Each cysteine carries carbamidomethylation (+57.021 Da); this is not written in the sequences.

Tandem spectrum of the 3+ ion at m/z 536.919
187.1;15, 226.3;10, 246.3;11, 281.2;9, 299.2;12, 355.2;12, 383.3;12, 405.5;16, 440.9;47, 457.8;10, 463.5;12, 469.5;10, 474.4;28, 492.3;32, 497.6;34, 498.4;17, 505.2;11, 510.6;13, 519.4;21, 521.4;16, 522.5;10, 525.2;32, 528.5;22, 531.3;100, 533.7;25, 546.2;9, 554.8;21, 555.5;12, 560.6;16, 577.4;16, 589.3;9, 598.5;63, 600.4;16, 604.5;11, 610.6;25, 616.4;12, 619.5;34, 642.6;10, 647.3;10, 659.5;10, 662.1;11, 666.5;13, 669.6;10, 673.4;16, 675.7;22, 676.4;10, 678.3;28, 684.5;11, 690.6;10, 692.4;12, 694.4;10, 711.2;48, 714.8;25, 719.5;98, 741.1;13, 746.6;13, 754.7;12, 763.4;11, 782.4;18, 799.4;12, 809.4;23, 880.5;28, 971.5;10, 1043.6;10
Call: QGGEEDIAMTHGHKV
Assignment confidence: high, 99%
Close rivals: nothing close
Modified residues: none; Formula: C66H105N21O24S; Intensity explained: 33%; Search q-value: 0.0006; Neutral mass: 1607.735 Da
Peak labels:
187.1;15 [?], 226.3;10 [?], 246.3;11 [y2], 281.2;9 [?], 299.2;12 [?], 355.2;12 [b4-NH3], 383.3;12 [y3], 405.5;16 [y7++], 440.9;47 [y8++], 457.8;10 [?], 463.5;12 [?], 469.5;10 [?], 474.4;28 [?], 492.3;32 [?], 497.6;34 [y9++], 498.4;17 [?], 505.2;11 [?], 510.6;13 [?], 519.4;21 [?], 521.4;16 [?], 522.5;10 [?], 525.2;32 [?], 528.5;22 [?], 531.3;100 [precursor-H2O+++], 533.7;25 [?], 546.2;9 [?], 554.8;21 [y10++], 555.5;12 [?], 560.6;16 [?], 577.4;16 [y5], 589.3;9 [?], 598.5;63 [?], 600.4;16 [?], 604.5;11 [?], 610.6;25 [?], 616.4;12 [b6], 619.5;34 [y11++], 642.6;10 [?], 647.3;10 [?], 659.5;10 [?], 662.1;11 [?], 666.5;13 [?], 669.6;10 [?], 673.4;16 [?], 675.7;22 [?], 676.4;10 [?], 678.3;28 [y6], 684.5;11 [?], 690.6;10 [?], 692.4;12 [?], 694.4;10 [?], 711.2;48 [?], 714.8;25 [?], 719.5;98 [?], 741.1;13 [y14++], 746.6;13 [b14++], 754.7;12 [?], 763.4;11 [?], 782.4;18 [?], 799.4;12 [?], 809.4;23 [y7], 880.5;28 [y8], 971.5;10 [?], 1043.6;10 [?]

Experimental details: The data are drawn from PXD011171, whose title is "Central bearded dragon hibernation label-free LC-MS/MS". Sample source (organism): Pogona vitticeps. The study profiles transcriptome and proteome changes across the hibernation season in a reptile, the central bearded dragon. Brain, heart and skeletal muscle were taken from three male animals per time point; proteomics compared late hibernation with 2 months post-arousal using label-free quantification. Digestion was done with trypsin. Recorded on Orbitrap Fusion Lumos. Fragment tolerance: 0.5 m/z.